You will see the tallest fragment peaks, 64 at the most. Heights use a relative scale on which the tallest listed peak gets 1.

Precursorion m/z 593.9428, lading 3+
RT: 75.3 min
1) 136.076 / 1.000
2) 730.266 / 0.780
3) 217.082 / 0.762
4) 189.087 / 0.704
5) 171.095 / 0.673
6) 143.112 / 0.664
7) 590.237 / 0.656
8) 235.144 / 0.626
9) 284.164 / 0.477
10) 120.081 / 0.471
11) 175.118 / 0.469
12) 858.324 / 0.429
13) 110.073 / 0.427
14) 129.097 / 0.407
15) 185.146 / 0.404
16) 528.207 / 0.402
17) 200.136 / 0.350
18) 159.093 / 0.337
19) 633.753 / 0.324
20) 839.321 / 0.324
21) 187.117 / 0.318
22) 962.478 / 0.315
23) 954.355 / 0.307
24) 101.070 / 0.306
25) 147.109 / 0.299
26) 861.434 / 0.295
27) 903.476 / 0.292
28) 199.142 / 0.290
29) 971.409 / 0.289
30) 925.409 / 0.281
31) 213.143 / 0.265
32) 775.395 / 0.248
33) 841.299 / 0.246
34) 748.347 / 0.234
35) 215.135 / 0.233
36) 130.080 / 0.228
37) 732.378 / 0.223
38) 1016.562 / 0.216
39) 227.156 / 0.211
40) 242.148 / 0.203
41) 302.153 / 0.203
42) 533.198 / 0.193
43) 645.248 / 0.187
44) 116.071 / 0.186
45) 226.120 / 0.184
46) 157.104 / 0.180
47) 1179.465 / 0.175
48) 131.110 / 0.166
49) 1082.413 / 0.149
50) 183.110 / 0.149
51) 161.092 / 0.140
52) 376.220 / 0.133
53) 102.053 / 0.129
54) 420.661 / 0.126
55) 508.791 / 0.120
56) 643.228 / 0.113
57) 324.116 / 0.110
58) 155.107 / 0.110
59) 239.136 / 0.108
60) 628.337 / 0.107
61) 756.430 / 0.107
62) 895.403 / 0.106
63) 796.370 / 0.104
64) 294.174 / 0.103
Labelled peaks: 175.118 (y1); 324.116 (y2); 645.248 (y5); 839.321 (y7); 954.355 (y8); 1082.413 (y9); 1179.465 (y10); 590.237 (y10++); 633.753 (y11++); 796.370 (y14++); 189.087 (b2); 533.198 (y9-NH3++); 284.164 (b3-H2O); 161.092 (a2); 101.070 (imm. Q); 110.073 (imm. H); 136.076 (imm. Y)
Proposed sequence: STLLVSPQDGHSYAC(mmts)R 0.99
Elemental formula: C74H118N22O25S2 | Cleavages seen: 9 of 15 | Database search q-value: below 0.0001 | Protein match: CD1f molecule (CD1F, A0A8V0XHL4) | Residues the ladder does not order: S1-T2, L3-V5, G10-H11, S12-A14

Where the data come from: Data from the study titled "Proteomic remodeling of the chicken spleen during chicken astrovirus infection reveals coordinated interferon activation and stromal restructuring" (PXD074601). The specimen is from Gallus gallus. The sample: strain: specific-pathogen-free White Leghorn; material: spleen; time: 4 days post-infection. Digestion: trypsin. Instrument used: Q Exactive.